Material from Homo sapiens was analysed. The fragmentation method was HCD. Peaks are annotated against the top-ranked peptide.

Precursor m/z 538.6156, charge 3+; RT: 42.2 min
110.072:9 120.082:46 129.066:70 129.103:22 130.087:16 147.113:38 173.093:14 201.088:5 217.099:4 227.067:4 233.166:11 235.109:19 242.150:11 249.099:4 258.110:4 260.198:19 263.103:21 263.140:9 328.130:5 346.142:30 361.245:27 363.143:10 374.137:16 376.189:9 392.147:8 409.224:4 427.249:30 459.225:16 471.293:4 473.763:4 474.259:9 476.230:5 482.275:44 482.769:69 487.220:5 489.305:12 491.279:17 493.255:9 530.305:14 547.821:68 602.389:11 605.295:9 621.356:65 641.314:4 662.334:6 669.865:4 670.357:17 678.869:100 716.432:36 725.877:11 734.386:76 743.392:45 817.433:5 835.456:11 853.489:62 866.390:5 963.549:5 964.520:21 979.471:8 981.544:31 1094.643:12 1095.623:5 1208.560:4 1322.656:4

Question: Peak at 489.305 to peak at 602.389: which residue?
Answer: With a residue mass of 113.084, leucine or isoleucine (L/I) matches the gap of 113.084.

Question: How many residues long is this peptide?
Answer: A total of 14 residues.

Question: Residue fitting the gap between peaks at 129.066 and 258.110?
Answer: Subtraction gives 129.044, which matches the residue mass of glutamate (E) (129.043).

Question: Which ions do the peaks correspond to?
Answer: immonium H = 110.072 | immonium F = 120.082 | b2 = 129.066 | y1-H2O = 129.103 | y1-NH3 = 130.087 | y1 = 147.113 | AE-CO internal = 173.093 | AE internal = 201.088 | N[Deamidated]F-CO internal = 235.109 | IQ internal = 242.150 | b3 = 258.110 | y2 = 260.198 | N[Deamidated]F internal = 263.103 | y3 = 361.245 | EN[Deamidated]F-H2O internal = 374.137 | N[Deamidated]FI internal = 376.189 | EN[Deamidated]F internal = 392.147 | y7++ = 427.249 | y4-H2O = 471.293 | y8-H2O++ = 482.275 | y8-NH3++ = 482.769 | y4 = 489.305 | y8++ = 491.279 | IQHN internal = 493.255 | y9++ = 547.821 | y5 = 602.389 | y10++ = 621.356 | y11-H2O++ = 669.865 | y11-NH3++ = 670.357 | y11++ = 678.869 | y6 = 716.432 | y12-H2O++ = 734.386 | y12++ = 743.392 | y7 = 853.489 | y8-H2O = 963.549 | y8-NH3 = 964.520 | y8 = 981.544 | y9 = 1094.643

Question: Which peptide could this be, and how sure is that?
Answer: GAEN[Deamidated]FIQHNLQTLK (0.99)

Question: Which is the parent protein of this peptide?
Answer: Lysophosphatidic acid receptor 6 (LPAR6, P43657), residues 321 to 334.